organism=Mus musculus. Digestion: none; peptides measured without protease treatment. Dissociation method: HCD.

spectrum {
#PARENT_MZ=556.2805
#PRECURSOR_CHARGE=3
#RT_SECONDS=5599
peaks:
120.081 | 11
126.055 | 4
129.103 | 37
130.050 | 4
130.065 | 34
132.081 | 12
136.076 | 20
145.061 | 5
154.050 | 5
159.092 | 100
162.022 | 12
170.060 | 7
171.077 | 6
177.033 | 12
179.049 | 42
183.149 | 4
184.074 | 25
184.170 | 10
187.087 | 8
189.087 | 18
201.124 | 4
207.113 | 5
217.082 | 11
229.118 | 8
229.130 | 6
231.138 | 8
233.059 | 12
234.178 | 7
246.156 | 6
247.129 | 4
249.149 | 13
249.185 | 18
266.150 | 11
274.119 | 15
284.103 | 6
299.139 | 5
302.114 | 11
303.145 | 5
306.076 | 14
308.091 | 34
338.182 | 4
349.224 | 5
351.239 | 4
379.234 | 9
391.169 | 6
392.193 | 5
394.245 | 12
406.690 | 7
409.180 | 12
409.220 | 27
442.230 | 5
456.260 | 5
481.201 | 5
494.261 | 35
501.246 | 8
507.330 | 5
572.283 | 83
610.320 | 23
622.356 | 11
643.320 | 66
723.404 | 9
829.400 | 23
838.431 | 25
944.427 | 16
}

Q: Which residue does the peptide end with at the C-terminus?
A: Alanine (A).

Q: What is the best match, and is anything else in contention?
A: SEKPPAIDWAYYRA
Reliability: 99%

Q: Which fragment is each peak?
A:
246.156 y2
409.220 y3
572.283 y4
643.320 y5
829.400 y6
944.427 y7
217.082 b2
442.230 b4
610.320 b6
723.404 b7
838.431 b8
229.130 y2-17
392.193 y3-17
406.690 y6-17(2+)
189.087 a2
201.124 int. ID-28
229.118 int. ID
266.150 int. PPA
274.119 int. DW-28
302.114 int. DW
379.234 int. PPAI
394.245 int. KPPA
494.261 int. PPAID
136.076 Imm-Y
159.092 Imm-W

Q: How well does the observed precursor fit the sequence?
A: Taking 556.2790 as the calculated m/z, the error equals +2.7 ppm.

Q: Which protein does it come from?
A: ATP synthase peripheral stalk subunit d, mitochondrial (Atp5pd, Q9DCX2), residues 46 to 59.